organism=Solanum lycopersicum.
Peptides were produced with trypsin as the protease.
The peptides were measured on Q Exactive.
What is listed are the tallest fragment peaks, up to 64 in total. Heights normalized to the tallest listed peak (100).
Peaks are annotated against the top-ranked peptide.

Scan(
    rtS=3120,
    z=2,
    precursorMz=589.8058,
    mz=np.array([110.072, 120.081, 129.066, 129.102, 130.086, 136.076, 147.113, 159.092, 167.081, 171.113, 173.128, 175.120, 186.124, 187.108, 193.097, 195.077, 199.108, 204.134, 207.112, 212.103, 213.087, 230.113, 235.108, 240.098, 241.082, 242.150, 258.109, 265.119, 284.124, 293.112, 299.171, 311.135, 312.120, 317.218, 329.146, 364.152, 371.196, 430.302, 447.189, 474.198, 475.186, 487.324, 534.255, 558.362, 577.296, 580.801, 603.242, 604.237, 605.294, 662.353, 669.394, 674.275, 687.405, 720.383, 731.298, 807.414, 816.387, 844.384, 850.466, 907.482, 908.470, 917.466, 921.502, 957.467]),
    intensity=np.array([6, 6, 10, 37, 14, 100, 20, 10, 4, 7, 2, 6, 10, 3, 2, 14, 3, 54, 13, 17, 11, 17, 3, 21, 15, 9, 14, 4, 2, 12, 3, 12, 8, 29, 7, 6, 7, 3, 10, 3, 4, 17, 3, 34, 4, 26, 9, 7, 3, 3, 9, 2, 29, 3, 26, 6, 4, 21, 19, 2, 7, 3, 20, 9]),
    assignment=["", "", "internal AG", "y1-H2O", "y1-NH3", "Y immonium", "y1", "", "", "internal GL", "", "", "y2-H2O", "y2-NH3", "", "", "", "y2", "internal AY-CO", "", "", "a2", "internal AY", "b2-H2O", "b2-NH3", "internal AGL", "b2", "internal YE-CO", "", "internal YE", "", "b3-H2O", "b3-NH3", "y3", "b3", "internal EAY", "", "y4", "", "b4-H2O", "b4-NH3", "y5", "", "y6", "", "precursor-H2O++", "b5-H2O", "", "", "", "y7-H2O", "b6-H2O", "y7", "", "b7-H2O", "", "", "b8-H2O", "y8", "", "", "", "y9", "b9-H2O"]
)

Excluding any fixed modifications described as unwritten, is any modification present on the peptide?
None to report.

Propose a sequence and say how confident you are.
QEAYEAGLLGK - almost certain

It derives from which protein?
NADH dehydrogenase [ubiquinone] flavoprotein 1, mitochondrial (LOC101268050, A0A3Q7F8L3), residues 239 to 249.